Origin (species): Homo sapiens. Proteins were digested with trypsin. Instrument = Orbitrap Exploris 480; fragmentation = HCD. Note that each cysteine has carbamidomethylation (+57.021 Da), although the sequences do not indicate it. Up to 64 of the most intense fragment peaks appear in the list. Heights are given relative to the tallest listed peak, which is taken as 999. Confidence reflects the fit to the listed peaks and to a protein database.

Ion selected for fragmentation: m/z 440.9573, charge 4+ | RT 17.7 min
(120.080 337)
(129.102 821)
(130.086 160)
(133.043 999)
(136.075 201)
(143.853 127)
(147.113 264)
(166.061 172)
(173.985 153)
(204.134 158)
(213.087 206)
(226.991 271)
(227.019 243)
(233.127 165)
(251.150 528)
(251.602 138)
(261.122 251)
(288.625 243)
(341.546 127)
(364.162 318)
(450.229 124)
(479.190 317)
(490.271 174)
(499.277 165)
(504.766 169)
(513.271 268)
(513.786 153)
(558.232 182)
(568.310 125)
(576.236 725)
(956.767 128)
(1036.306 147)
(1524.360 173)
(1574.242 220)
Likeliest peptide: IHTGEKPYVCPDCGK
Confidence in the match: 0.99
Chemical formula: C75H117N21O24S2
Calculated mass: 1759.8022 Da
Error: -1.2 ppm
Cleavages seen: 7 of 14
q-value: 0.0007
Source protein: DNA-binding protein REPIN1 (REPIN1, Q9BWE0)
Measured neutral mass: 1759.800 Da
Stretches of unproven order: I1-H2, T3-V9
Fragment assignments: imm(C(cam)) (133.043), y1-H2O (129.102), b2 (251.150), y3 (364.162), y4 (479.190), b9++ (513.271), y1 (147.113), y5++ (288.625), imm(Y) (136.075), y5-H2O (558.232), b9-NH3++ (504.766), y1-NH3 (130.086), y2 (204.134)